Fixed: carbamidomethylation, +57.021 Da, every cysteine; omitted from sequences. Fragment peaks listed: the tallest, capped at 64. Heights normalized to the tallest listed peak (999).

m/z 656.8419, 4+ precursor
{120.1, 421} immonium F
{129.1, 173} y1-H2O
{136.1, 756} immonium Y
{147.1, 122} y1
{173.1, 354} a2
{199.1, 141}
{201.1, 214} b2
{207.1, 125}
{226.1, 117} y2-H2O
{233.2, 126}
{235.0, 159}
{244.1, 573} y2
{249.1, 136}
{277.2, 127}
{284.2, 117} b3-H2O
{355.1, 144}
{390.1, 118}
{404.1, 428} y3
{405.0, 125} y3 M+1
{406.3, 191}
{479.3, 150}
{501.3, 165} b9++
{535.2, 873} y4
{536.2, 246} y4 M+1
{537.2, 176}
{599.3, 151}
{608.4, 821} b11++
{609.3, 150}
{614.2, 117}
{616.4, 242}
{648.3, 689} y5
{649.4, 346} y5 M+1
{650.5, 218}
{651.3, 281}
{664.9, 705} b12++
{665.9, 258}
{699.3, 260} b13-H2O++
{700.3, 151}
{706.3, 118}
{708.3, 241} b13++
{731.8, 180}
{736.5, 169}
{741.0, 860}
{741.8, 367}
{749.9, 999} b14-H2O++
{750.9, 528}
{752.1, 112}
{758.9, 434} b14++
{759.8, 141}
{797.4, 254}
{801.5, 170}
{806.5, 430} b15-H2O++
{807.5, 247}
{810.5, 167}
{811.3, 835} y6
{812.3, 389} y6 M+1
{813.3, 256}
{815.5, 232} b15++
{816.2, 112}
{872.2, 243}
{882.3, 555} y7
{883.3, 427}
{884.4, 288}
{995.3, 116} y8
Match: SLTASKFEHVDISTIIAYLMCPK 0.99
Modifications: only the fixed ones; Chemical formula: C118H190N28O35S2; Calculated mass: 2623.3390 Da; Error: -0.2 ppm; Taxon: Drosophila melanogaster; Residues whose order the peaks leave open: S1-L2, T3-H9, V10-D11

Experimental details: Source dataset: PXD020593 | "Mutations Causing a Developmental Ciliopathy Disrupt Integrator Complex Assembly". Organisms in this study: Drosophila melanogaster and Homo sapiens. Sample details: strain: S2. Digestion enzyme: trypsin. The measurements were made on Orbitrap Fusion. Fragment masses are of low resolution, good to about 0.5 m/z.